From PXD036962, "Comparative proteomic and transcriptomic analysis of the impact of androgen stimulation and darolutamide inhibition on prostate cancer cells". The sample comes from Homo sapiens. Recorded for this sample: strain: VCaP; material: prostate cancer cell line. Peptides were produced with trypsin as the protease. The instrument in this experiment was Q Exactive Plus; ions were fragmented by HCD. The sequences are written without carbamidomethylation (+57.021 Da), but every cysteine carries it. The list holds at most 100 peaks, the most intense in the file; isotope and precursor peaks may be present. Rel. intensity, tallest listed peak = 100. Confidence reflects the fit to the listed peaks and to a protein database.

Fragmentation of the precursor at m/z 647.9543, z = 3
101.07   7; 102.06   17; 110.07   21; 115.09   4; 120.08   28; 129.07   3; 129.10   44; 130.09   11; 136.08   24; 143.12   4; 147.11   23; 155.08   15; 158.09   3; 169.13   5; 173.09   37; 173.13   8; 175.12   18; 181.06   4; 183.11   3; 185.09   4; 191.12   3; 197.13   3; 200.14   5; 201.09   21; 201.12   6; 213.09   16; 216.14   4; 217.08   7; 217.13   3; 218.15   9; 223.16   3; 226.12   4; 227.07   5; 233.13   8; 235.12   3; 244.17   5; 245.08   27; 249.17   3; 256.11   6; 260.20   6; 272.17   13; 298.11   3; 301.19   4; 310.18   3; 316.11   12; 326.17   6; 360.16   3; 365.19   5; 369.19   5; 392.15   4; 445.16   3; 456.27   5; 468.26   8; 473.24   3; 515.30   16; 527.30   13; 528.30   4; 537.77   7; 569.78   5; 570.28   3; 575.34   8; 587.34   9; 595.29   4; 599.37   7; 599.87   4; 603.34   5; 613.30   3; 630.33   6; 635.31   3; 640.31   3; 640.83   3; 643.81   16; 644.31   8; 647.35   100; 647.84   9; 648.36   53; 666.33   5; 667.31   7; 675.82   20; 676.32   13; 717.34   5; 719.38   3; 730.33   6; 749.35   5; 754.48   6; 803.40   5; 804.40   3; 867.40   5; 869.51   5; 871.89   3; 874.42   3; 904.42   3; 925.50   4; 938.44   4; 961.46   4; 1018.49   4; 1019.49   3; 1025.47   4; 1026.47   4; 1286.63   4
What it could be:
  AEDEFPDLSAHNNHM(ox)AK (confidence 0.99)
Modified residues: oxidation on M15; Chemical formula: C81H120N24O30S; Precursor mass error: +4.5 ppm; Matched intensity: 42%; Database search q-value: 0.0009; From protein: Creatine kinase B-type (CKB, P12277); Protein positions: 16-32; Observed mass: 1940.841 Da; Cleavage: one end was not made by the enzyme
Fragment ions: 102.06 [E immonium]; 110.07 [H immonium]; 120.08 [F immonium]; 129.10 [y1-H2O]; 130.09 [y1-NH3]; 147.11 [y1]; 173.09 [a2]; 200.14 [y2-H2O]; 201.09 [b2]; 201.12 [y2-NH3]; 218.15 [y2]; 298.11 [b3-H2O]; 301.19 [y3-CH4SO]; 316.11 [b3]; 326.17 [internal PDL]; 360.16 [internal FPD]; 365.19 [y3]; 392.15 [internal DEF]; 445.16 [b4]; 473.24 [internal FPDL]; 537.77 [y10-CH4SO++]; 569.78 [y10++]; 643.81 [y12-CH4SO++]; 644.31 [y12-CH4SO++ 13C]; 666.33 [y6-CH4SO]; 667.31 [y12-NH3++]; 675.82 [y12++]; 676.32 [y12++ 13C]; 730.33 [y6]; 749.35 [y13++]; 803.40 [y7-CH4SO]; 804.40 [y7-CH4SO 13C]; 867.40 [y7]; 938.44 [y8]; 961.46 [y9-CH4SO]; 1025.47 [y9]; 1026.47 [y9 13C]; 1286.63 [y12-CH4SO]